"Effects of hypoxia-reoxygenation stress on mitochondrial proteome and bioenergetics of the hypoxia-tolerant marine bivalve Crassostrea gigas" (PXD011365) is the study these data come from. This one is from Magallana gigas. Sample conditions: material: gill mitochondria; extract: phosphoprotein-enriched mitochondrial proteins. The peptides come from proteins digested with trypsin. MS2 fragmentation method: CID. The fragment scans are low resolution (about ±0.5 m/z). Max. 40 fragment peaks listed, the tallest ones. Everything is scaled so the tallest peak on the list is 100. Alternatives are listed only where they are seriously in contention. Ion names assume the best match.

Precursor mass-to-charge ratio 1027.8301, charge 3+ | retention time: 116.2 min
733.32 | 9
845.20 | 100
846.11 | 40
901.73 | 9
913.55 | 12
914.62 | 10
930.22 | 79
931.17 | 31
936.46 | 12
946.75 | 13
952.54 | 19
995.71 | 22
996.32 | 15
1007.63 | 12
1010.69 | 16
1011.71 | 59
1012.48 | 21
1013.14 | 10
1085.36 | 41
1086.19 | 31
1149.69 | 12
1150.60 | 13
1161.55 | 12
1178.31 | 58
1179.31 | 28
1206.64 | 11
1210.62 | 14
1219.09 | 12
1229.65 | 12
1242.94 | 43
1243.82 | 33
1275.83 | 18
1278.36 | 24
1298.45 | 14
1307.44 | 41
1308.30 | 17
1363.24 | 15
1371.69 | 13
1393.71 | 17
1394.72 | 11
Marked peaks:
1161.55: y10
845.20: y15 2+
901.73: y16 2+ +I
930.22: y17 2+ +G
1011.71: y18 2+ +Y
1085.36: y19 2+ +F
1149.69: y20 2+ +E
1178.31: y21 2+ +G
1242.94: y22 2+ +E
1307.44: y23 2+ +E
913.55: b8
1393.71: b12
996.32: b18 2+
1219.09: b22 2+
1394.72: b12 isotope
Ranked matches:
1. LLNQEEGEFYGIPVTDDAIANM[+15.9949]NDLRK - 90%
Formula: C133H209N35O47S | Theoretical neutral mass: 3080.4761 Da | Error: -2.5 ppm | Matched intensity: 53% | Bond coverage: 12 of 26 | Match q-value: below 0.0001 | Precursor neutral mass: 3080.468 Da | Residues whose order the peaks leave open: L1-Q4, P13-D17, I19-M22, N23-K27